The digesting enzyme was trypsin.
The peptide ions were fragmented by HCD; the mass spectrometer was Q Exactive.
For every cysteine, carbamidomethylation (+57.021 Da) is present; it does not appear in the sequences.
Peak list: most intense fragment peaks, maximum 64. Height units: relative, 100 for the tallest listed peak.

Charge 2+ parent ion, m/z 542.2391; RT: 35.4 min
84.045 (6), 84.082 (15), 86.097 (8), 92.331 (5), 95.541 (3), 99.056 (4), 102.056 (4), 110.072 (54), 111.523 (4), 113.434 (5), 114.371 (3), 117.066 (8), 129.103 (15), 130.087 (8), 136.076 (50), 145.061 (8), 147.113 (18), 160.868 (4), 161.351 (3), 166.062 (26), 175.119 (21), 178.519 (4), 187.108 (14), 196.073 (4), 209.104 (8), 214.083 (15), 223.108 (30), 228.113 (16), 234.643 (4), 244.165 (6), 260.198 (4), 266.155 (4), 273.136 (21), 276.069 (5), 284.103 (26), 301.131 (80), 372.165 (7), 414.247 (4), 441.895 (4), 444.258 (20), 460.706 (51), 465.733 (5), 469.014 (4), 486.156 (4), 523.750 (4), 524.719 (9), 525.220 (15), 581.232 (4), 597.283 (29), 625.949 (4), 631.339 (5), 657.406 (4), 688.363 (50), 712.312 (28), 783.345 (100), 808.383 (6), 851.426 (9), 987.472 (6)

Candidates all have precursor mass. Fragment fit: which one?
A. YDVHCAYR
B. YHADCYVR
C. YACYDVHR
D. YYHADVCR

Answer: B

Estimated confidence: 99%
Annotated peaks:
175.119,y1
597.283,y4
712.312,y5
783.345,y6
460.706,y7(2+)
301.131,b2
372.165,b3
273.136,a2
209.104,internal HA
110.072,imm H
136.076,imm Y